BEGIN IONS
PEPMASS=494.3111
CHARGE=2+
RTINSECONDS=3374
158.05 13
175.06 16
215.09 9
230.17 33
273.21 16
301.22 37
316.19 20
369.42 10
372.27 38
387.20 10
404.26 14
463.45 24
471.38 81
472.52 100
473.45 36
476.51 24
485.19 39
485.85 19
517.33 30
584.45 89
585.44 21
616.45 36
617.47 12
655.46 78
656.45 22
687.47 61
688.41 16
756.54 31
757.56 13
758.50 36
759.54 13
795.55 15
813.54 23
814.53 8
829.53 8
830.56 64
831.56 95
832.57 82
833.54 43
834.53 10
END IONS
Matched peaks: 158.05 [y1-NH3]; 175.06 [y1]; 215.09 [y2-NH3]; 273.21 [a1]; 301.22 [b1]; 316.19 [y3-NH3]; 372.27 [b2]; 387.20 [y4-NH3]; 404.26 [y4]; 471.38 [b3]; 485.19 [prec-H2O²⁺]; 517.33 [y5]; 584.45 [b4]; 585.44 [b4 iso1]; 616.45 [y6]; 617.47 [y6 iso1]; 655.46 [b5]; 656.45 [b5 iso1]; 687.47 [y7]; 688.41 [y7 iso1]; 756.54 [b6]; 757.56 [b6 iso1]; 795.55 [b7-H2O]; 813.54 [b7]; 814.53 [b7 iso1]
Putative peptide: (tmt)-AAVIATGR [firm, 99%]
Modified residues: a TMT 6/10/11-plex tag on the N-terminus; Error: +0.1 ppm; Intensity explained: 56%; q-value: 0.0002; Taxon: Synechococcus elongatus; Neutral mass: 986.608 Da

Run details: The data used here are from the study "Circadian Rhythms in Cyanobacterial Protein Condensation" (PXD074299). Derived from Synechococcus elongatus PCC 7942 = FACHB-805. The sample: strain: PCC 7942; time: dusk; extract: insoluble pellet fraction. Protease for the digest: trypsin. The mass spectrometer used was Orbitrap Fusion Lumos, with CID as the fragmentation method. Fragments were measured at unit resolution, so match them within 0.5 m/z.